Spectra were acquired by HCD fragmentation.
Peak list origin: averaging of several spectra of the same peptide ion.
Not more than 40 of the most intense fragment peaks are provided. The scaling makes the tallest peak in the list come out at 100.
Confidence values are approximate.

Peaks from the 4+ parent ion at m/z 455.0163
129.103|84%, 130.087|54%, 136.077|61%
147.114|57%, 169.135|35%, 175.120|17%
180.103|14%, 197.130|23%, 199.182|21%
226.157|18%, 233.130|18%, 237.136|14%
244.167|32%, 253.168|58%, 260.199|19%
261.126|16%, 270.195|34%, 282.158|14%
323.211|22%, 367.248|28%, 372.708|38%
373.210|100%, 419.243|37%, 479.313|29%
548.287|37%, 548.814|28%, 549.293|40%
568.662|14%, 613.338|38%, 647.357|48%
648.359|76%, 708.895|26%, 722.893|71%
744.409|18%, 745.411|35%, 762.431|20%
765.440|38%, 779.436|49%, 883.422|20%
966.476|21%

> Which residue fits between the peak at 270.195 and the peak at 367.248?
A residue mass of 97.053, that of proline (P), matches the observed gap of 97.053.

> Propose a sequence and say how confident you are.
{"IRPPKEGERYFALLK": 0.99}

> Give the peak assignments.
129.103 [y1-H2O] | 130.087 [y1-NH3] | 136.077 [imm Y] | 147.114 [y1] | 175.120 [b3-H2O^2] | 253.168 [b2-NH3] | 260.199 [y2] | 270.195 [b2] | 323.211 [int. PPK] | 367.248 [b3] | 479.313 [int. RPPK] | 548.814 [y9^2] | 568.662 [y14^3] | 613.338 [y10^2] | 722.893 [b12^2] | 765.440 [y13-H2O^2] | 779.436 [b13^2]